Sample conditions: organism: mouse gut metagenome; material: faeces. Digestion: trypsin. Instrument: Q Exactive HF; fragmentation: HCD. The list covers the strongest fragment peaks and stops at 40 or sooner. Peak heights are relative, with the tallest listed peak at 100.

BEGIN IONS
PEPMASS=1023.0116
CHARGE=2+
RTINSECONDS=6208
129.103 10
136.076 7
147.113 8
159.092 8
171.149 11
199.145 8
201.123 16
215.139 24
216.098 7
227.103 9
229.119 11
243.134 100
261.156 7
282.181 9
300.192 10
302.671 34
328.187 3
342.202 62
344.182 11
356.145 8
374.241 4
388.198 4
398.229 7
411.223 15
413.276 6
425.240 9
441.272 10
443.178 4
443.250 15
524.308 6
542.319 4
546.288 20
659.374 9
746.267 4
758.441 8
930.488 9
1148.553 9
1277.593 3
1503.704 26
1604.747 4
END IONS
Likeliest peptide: LEVVTPEESMGDVIGDLNK, 99%
Mods: none; Precursor mass error: +2.5 ppm; Measured neutral mass: 2044.009 Da; Residues the ladder does not order: L1-E2, P6-E7, S9-M10, G11-D12, G15-D16
Matched peaks: 129.103 = y1-H2O, 147.113 = y1, 171.149 = internal VV-CO, 199.145 = internal VV, 201.123 = internal VT, 215.139 = a2, 227.103 = internal PE, 229.119 = internal EV, 243.134 = b2, 261.156 = y2, 282.181 = internal VVT-H2O, 300.192 = internal VVT, 328.187 = internal EVV, 342.202 = b3, 356.145 = internal PEE, 374.241 = y3, 413.276 = a4, 441.272 = b4, 443.178 = internal PEES, 524.308 = b5-H2O, 542.319 = b5, 546.288 = y5, 659.374 = y6, 758.441 = y7, 930.488 = y9, 1148.553 = y11, 1277.593 = y12, 1503.704 = y14, 1604.747 = y15